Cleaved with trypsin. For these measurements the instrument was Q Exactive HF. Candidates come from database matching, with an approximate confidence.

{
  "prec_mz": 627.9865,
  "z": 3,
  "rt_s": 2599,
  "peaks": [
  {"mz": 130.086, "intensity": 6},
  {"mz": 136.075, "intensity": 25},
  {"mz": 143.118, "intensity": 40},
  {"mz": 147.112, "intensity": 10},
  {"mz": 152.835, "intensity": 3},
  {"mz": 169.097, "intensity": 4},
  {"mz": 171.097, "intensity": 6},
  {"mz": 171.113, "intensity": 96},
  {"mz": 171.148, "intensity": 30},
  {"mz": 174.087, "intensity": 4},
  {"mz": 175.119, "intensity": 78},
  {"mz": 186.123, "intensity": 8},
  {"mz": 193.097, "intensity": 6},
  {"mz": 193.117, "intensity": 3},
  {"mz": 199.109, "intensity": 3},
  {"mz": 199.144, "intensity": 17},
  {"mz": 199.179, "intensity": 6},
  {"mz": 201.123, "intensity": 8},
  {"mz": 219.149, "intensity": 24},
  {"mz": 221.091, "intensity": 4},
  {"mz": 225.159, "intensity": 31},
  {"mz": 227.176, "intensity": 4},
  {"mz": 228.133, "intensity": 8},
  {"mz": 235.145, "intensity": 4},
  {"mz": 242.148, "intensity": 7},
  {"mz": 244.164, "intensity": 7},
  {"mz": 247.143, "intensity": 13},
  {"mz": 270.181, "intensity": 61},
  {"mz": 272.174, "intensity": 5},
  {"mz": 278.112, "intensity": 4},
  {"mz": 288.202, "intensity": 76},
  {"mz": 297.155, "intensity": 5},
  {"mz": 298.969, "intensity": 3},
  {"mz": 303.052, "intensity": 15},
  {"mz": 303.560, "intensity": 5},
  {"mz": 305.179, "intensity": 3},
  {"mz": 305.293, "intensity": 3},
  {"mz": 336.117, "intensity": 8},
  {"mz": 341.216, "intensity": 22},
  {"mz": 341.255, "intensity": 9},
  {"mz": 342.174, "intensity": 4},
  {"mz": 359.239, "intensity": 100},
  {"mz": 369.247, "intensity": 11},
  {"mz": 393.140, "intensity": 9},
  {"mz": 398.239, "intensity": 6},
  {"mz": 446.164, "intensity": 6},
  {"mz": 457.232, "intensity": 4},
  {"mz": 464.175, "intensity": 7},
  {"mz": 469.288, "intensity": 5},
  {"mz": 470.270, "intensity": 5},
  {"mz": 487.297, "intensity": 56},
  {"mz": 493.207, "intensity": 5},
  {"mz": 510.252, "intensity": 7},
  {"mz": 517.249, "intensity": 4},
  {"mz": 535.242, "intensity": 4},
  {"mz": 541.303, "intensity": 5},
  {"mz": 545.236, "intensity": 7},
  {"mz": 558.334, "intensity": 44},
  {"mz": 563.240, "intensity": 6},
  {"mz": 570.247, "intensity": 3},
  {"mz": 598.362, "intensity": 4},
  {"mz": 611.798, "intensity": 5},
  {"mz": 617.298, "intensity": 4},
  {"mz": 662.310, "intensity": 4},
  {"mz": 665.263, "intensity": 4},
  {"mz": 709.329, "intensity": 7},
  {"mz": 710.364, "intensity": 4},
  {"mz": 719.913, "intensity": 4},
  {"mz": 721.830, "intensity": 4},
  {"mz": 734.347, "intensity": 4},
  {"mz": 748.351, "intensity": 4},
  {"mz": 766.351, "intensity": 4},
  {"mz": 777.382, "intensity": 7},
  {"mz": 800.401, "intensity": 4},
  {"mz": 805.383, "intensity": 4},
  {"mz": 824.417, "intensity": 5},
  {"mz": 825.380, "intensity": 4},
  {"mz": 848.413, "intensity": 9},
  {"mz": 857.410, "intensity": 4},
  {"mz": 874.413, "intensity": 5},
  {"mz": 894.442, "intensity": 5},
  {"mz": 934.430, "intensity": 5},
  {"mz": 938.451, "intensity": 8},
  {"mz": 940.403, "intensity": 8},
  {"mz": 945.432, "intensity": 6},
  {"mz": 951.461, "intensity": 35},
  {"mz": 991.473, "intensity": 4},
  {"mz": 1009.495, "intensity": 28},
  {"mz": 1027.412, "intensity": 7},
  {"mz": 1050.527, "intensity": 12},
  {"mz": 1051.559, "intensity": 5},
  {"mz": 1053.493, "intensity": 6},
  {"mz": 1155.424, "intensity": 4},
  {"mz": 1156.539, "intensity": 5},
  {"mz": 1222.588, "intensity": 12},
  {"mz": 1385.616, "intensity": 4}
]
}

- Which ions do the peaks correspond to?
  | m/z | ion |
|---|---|
| 136.075 | imm(Y) |
| 143.118 | a2 |
| 171.113 | b2 |
| 171.148 | internal VV-CO |
| 175.119 | y1 |
| 186.123 | internal GK |
| 193.097 | internal GY-CO |
| 199.144 | internal VV |
| 221.091 | internal GY |
| 228.133 | internal VAG |
| 270.181 | b3 |
| 278.112 | internal GYG |
| 288.202 | y2 |
| 336.117 | internal YGD |
| 341.216 | internal AVVA |
| 341.255 | a4 |
| 359.239 | y3 |
| 369.247 | b4 |
| 393.140 | internal GYGD |
| 469.288 | y4-H2O |
| 470.270 | y4-NH3 |
| 487.297 | y4 |
| 541.303 | y5-NH3 |
| 558.334 | y5 |
| 611.798 | y12++ |
| 709.329 | y6 |
| 721.830 | y14++ |
| 748.351 | y15-H2O++ |
| 766.351 | y7 |
| 894.442 | y8 |
| 934.430 | y9-NH3 |
| 951.461 | y9 |
| 1050.527 | y10 |
| 1222.588 | y12 |

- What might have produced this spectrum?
  * VAVVAGYGDVGKGC[+47.9847]AQALR (prob. 90%)